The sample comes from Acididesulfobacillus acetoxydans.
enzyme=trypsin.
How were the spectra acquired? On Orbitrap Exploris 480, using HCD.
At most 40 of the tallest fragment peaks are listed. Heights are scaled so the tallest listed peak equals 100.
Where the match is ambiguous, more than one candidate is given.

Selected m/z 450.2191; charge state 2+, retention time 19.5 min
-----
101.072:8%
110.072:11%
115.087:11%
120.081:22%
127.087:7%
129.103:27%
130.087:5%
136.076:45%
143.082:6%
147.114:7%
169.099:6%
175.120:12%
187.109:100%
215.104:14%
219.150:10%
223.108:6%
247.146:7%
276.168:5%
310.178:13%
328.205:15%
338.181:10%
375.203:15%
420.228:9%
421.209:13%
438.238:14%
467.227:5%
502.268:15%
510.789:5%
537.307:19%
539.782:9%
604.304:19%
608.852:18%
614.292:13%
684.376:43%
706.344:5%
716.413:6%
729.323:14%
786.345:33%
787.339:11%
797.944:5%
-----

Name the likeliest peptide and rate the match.
  LGDFEYR [0.99]

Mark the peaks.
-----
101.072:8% none
110.072:11% none
115.087:11% none
120.081:22% F immonium
127.087:7% none
129.103:27% none
130.087:5% none
136.076:45% Y immonium
143.082:6% none
147.114:7% none
169.099:6% none
175.120:12% y1
187.109:100% none
215.104:14% none
219.150:10% none
223.108:6% none
247.146:7% none
276.168:5% none
310.178:13% none
328.205:15% none
338.181:10% y2
375.203:15% none
420.228:9% none
421.209:13% none
438.238:14% none
467.227:5% y3
502.268:15% none
510.789:5% none
537.307:19% none
539.782:9% none
604.304:19% none
608.852:18% none
614.292:13% y4
684.376:43% none
706.344:5% none
716.413:6% none
729.323:14% y5
786.345:33% y6
787.339:11% none
797.944:5% none
-----